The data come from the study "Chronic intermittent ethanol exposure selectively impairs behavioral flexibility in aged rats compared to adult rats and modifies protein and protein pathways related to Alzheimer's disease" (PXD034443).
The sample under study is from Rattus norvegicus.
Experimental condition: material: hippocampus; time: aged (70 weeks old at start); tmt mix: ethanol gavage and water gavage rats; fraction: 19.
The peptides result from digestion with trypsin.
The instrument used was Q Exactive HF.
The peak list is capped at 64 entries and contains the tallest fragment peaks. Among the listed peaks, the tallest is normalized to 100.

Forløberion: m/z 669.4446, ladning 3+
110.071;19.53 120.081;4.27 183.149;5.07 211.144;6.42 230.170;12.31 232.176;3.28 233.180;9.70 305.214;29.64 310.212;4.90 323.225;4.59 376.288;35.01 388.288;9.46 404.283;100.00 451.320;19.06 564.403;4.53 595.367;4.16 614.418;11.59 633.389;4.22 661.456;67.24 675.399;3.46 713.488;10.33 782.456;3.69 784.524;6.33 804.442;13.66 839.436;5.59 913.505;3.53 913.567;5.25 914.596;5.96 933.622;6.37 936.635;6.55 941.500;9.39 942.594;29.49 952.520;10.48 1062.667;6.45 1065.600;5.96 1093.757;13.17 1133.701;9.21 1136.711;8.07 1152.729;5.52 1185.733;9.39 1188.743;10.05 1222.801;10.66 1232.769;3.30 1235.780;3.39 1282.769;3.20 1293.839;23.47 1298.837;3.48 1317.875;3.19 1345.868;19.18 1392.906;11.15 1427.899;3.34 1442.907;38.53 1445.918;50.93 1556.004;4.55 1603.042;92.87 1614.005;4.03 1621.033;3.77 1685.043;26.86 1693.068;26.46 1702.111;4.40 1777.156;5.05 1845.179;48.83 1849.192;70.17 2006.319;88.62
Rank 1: [TMTpro]-VPLVAEK[TMTpro]PLK[TMTpro]
How sure: confident
Formula: C76[13C]21H167N15[15N]6O22 | Calculated mass: 2005.3121 Da | Matched intensity: 55% | Cleavages seen: 8 of 9 | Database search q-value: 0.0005 | Source protein: Glycine--tRNA ligase (Gars1, Q5I0G4) | Location: 467-476 | Order not fixed by the main ion series: P2-L3
Matched peaks: 451.320 -> y1, 564.403 -> y2, 661.456 -> y3, 1093.757 -> y4, 1222.801 -> y5, 1293.839 -> y6, 1392.906 -> y7, 1603.042 -> y9, 404.283 -> b1, 614.418 -> b3, 713.488 -> b4, 784.524 -> b5, 913.567 -> b6, 1345.868 -> b7, 1556.004 -> b9, 376.288 -> a1, 1317.875 -> a7, 2006.319 -> precursor, 183.149 -> PL-CO internal, 211.144 -> PL internal, 310.212 -> PLV internal, 633.389 -> AEK[TMTpro] internal, 942.594 -> PLVAEK[TMTpro] internal, 305.214 -> whole tag